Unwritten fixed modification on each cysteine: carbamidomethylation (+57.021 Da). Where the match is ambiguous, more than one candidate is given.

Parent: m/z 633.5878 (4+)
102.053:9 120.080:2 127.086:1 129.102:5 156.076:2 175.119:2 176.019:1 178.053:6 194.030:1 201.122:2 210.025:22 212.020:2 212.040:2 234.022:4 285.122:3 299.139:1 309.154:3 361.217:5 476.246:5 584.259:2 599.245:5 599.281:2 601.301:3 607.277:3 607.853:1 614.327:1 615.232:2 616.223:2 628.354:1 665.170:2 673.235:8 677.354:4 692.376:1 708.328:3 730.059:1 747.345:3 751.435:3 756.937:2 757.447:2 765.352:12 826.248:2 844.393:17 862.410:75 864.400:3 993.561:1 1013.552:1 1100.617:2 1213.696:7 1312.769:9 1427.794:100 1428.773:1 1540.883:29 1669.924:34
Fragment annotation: 175.119 y1 +R, 361.217 y3 +SV, 476.246 y4 +D, 607.277 y5 +M, 708.328 y6 +T, 765.352 y7 +G, 862.410 y8 +P, 677.354 b7, 1100.617 b11, 1213.696 b12 +L, 1312.769 b13 +V, 1427.794 b14 +D, 1540.883 b15 +L, 1669.924 b16 +E, 747.345 y7-H2O, 844.393 y8-H2O, 102.053 immonium E
What it could be:
1. ATGGKYVPRAVLVDLEPGTMDSVR - more likely than not
2. TGNKYVPRAILVDLEPGTMDSVR - less likely
Precursor neutral mass: 2530.322 Da

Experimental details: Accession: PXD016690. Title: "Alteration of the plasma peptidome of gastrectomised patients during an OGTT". Sample species: Homo sapiens. Experimental condition: material: blood plasma; extract: acetonitrile precipitation and HLB solid-phase extraction (peptides). The samples were not digested with a protease. Data acquired on Q Exactive.